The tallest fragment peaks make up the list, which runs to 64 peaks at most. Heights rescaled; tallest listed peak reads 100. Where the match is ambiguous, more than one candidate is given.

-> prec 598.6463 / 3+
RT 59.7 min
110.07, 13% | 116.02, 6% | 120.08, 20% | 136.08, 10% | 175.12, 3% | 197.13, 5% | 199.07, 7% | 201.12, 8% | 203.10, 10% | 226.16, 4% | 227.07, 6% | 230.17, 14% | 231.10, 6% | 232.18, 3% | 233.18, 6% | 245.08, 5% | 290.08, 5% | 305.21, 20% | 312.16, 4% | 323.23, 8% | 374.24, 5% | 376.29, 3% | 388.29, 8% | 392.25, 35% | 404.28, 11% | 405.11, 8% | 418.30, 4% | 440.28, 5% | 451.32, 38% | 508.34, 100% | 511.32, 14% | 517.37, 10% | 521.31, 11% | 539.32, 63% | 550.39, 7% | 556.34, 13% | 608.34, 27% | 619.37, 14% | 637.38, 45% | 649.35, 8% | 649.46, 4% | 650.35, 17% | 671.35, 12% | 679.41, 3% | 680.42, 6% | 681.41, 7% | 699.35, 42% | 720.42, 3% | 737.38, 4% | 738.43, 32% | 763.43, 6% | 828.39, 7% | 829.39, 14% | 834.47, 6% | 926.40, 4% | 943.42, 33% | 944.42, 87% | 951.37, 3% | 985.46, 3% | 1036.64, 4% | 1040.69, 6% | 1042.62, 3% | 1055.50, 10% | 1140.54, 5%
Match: [+304.2071]-SFC[+57.0215]EDLTEGK[+304.2071]
Chance of being right: 0.99
Lower-ranked matches: none close
Formula: C65[13C]14H126N14[15N]4O26S | Monoisotopic mass: 1792.9162 Da | Error: +0.5 ppm | Matched intensity: 58% | Bond coverage: 9 of 9 | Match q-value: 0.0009 | Precursor neutral mass: 1792.917 Da | Order taken from the database: none
Interpreted peaks: {"imm(F)": 120.08, "int. TE-CO": 203.10, "y1++": 226.16, "int. ED-H2O": 227.07, "int. TE": 231.10, "int. ED": 245.08, "int. C[+57.0215]E": 290.08, "whole tag": 305.21, "b1": 392.25, "int. C[+57.0215]ED": 405.11, "y1": 451.32, "y2": 508.34, "a2": 511.32, "b2-H2O": 521.31, "b2": 539.32, "y3-H2O": 619.37, "y3": 637.38, "a3": 671.35, "b3": 699.35, "y4-H2O": 720.42, "y4": 738.43, "b4": 828.39, "b5": 943.42}

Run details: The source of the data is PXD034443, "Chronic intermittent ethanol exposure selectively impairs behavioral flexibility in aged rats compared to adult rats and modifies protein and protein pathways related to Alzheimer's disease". The sample was taken from Rattus norvegicus. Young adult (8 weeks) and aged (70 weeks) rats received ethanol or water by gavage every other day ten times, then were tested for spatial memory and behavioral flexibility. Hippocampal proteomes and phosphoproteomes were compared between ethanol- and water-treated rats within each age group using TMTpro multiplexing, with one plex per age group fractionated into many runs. Sample details: material: hippocampus; time: young adult (8 weeks old at start); tmt mix: ethanol gavage and water gavage rats; fraction: 20. Protease used: trypsin. Spectrometer: Q Exactive HF.